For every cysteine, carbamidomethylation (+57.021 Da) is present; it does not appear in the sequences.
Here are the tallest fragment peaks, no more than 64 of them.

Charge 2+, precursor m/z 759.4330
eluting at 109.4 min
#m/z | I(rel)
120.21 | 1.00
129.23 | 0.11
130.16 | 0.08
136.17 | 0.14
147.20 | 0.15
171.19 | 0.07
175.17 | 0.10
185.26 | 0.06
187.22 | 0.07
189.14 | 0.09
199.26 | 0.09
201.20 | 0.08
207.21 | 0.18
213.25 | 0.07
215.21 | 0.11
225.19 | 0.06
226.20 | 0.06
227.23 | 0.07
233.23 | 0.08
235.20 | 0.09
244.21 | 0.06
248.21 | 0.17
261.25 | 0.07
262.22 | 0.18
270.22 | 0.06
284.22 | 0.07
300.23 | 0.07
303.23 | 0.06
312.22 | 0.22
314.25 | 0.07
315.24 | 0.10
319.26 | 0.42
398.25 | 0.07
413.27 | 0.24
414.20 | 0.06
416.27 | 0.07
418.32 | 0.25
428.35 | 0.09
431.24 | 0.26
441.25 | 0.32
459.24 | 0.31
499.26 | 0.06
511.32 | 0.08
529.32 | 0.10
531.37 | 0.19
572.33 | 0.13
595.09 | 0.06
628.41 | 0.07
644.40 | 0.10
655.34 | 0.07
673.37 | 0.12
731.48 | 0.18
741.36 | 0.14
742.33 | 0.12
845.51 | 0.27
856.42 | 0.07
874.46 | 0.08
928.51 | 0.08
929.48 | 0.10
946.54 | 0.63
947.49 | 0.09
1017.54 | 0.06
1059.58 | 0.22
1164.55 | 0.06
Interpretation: [-17.0265]-QLSFLTNSLLVATK, 0.99
Formula: C70H116N16O21; Monoisotopic mass: 1516.8501 Da; Matched intensity: 63%; Cleavages seen: 12 of 13; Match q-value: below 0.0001; From protein: UvsX protein (SPN3US_0216, G5DEV9); Species: Salmonella phage; Measured neutral mass: 1516.851 Da
Interpreted peaks:
| m/z | ion |
|---|---|
| 120.21 | Imm-F |
| 147.20 | y1 |
| 207.21 | b2-H2O |
| 225.19 | b2 |
| 248.21 | y2 |
| 284.22 | a3 |
| 312.22 | b3 |
| 319.26 | y3 |
| 418.32 | y4 |
| 431.24 | a4 |
| 441.25 | b4-H2O |
| 459.24 | b4 |
| 531.37 | y5 |
| 572.33 | b5 |
| 644.40 | y6 |
| 655.34 | b6-H2O |
| 673.37 | b6 |
| 731.48 | y7 |
| 845.51 | y8 |
| 856.42 | b8-H2O |
| 874.46 | b8 |
| 928.51 | y9-H2O |
| 929.48 | y9-NH3 |
| 946.54 | y9 |
| 947.49 | y9 isotope |
| 1059.58 | y10 |

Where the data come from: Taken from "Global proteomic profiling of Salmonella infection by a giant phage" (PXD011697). organism=Salmonella phage SPN3US. Experimental condition: material: cells; medium: M9CA medium with glucose. Proteolysis: trypsin. The instrument used was Orbitrap Fusion Lumos. Low-resolution MS/MS; allow 0.5 m/z on fragment masses.